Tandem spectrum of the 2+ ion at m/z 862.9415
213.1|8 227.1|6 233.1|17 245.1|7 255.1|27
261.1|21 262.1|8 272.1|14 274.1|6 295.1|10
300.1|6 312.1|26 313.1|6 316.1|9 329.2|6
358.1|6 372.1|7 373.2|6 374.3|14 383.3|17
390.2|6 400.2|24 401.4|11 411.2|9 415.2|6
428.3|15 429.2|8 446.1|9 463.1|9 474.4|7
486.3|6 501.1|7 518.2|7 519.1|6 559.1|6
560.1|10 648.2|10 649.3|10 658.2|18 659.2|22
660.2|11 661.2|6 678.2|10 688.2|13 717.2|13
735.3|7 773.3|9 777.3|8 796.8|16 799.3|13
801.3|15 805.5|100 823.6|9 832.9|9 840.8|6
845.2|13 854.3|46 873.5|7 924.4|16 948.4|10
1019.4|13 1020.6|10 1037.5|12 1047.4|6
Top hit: DRGVPYLFVTNNSSR
Match confidence: firm, 99%
Monoisotopic mass: 1723.8642 Da | Mass error: +2.5 ppm | Matched intensity: 50% | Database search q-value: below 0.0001 | Protein match: 5'-nucleotidase YutF (yutF, O32125) | Taxon: Bacillus subtilis | Observed mass: 1723.868 Da | Order not shown by the fragments: P5-Y6, T10-N11, N12-S13, S14-R15
Marked peaks:
  262.1 y2
  463.1 y4
  678.2 y6
  777.3 y7
  924.4 y8
  1037.5 y9
  649.3 y11^2
  805.5 y14^2
  272.1 b2
  329.2 b3
  428.3 b4
  688.2 b6
  801.3 b7
  948.4 b8
  1047.4 b9
  245.1 y2-17
  446.1 y4-17
  559.1 y5-18
  255.1 b2-17
  312.1 b3-17
  411.2 b4-17
  400.2 a4
  854.3 parent-18^2

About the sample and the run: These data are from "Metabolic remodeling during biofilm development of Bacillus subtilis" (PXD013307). The biological material was derived from Bacillus subtilis subsp. subtilis NCIB 3610 = ATCC 6051 = DSM 10. Sample details: strain: NCIB 3610; material: pellicle biofilm cells; time: 32 h. Cleaved with trypsin. Ion dissociation was performed by HCD. The fragment scans are low resolution (about ±0.5 m/z).